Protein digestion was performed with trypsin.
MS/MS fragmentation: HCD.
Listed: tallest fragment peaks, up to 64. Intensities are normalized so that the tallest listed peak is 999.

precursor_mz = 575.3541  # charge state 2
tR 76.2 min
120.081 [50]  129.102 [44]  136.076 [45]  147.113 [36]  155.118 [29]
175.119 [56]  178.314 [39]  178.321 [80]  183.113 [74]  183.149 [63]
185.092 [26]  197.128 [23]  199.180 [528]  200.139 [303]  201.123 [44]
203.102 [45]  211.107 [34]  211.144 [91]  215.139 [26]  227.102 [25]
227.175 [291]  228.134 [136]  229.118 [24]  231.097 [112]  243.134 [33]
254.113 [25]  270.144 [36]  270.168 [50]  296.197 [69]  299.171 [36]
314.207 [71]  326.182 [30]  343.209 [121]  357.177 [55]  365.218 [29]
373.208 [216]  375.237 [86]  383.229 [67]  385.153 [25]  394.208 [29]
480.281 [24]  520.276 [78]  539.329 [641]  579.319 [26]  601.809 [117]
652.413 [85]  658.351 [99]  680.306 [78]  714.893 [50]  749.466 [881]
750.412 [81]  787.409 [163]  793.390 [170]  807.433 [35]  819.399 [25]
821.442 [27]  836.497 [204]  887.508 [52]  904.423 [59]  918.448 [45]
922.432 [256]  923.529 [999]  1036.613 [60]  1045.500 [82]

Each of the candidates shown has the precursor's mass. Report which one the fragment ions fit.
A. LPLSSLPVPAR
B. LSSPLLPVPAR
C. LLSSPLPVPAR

LLSSPLPVPAR, listed as C. The b and y ion matches total 7 for A, 7 for B and 12 for C.

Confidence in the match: near certain
Ions assigned:
175.119 → y(1)
343.209 → y(3)
539.329 → y(5)
270.168 → y(5)++
652.413 → y(6)
749.466 → y(7)
375.237 → y(7)++
836.497 → y(8)
923.529 → y(9)
1036.613 → y(10)
227.175 → b(2)
314.207 → b(3)
326.182 → y(3)-NH3
296.197 → b(3)-H2O
383.229 → b(4)-H2O
480.281 → b(5)-H2O
199.180 → a(2)
183.113 → internal LS-H2O
183.149 → internal PL-CO
185.092 → internal SP
197.128 → internal PV
201.123 → internal LS
211.144 → internal PL
365.218 → internal PVPA
Looks chimeric with: NLELC[+57.0215]FPEK [z=2] - y(1) 147.113, b(2) 228.134, b(3) 357.177, y(3) 373.208, y(4) 520.276, y(5) 680.306, y(6) 793.390, y(7) 922.432